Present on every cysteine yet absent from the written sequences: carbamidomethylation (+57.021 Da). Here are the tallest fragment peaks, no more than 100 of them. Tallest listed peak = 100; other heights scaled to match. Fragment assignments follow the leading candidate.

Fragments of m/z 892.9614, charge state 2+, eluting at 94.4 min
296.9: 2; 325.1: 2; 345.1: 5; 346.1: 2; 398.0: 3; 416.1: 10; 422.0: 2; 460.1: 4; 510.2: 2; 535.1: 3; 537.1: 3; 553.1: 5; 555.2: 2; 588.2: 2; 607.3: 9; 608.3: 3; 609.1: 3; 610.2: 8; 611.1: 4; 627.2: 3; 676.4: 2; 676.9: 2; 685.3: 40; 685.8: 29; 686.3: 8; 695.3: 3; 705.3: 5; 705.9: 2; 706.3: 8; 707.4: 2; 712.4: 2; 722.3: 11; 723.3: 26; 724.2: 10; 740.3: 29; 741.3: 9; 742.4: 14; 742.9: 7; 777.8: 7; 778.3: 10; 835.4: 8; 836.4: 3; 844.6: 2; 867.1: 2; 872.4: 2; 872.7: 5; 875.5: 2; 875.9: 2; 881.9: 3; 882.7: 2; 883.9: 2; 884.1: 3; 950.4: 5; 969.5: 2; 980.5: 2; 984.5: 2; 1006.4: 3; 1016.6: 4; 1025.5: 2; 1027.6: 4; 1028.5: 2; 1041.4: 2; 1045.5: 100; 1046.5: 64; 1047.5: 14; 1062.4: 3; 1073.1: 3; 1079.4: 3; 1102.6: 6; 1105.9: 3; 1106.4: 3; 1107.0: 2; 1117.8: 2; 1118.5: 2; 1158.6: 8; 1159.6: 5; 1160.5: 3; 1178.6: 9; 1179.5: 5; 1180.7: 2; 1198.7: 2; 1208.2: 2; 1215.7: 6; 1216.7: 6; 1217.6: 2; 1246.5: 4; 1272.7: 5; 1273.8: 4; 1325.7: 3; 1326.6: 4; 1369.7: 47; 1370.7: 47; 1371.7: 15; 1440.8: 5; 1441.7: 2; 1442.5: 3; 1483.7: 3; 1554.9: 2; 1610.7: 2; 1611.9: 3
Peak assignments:
345.1: y_3
416.1: b_4
460.1: y_4
553.1: b_6-NH3
607.3: y_5
609.1: b_7-H2O
610.2: b_7-NH3
611.1: b_7-NH3 isotope
627.2: b_7
685.3: y_13 2+
706.3: y_6
707.4: y_6 isotope
722.3: b_8-H2O
723.3: b_8-NH3
724.2: b_8-NH3 isotope
740.3: b_8
741.3: b_8 isotope
742.4: y_14 2+
778.3: y_15 2+
835.4: y_7
836.4: y_7 isotope
883.9: precursor-H2O 2+
950.4: b_10
1045.5: y_9
1046.5: y_9 isotope
1062.4: b_11-NH3
1079.4: b_11
1158.6: y_10
1159.6: y_10 isotope
1178.6: b_12
1179.5: b_12 isotope
1215.7: y_11
1272.7: y_12
1273.8: y_12 isotope
1325.7: b_13
1369.7: y_13
1370.7: y_13 isotope
1483.7: y_14
1554.9: y_15
1610.7: b_16
Hits: {"TEANPGGLPIEVFDGLR": "99%"}
Intensity explained: 71%
Cleavages seen: 13 of 16
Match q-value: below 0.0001
Precursor neutral mass: 1783.908 Da
Order not shown by the fragments: T1-E2, P9-I10, G15-L16

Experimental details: The sample material stems from Rhizobium cf. leguminosarum. Sample details: material: whole cell lysate; treatment: sulfoquinovose. The enzyme used for digestion was trypsin. The mass spectrometer used was LTQ Orbitrap Elite, with CID as the fragmentation method. MS2 resolution: low (0.5 m/z tolerance).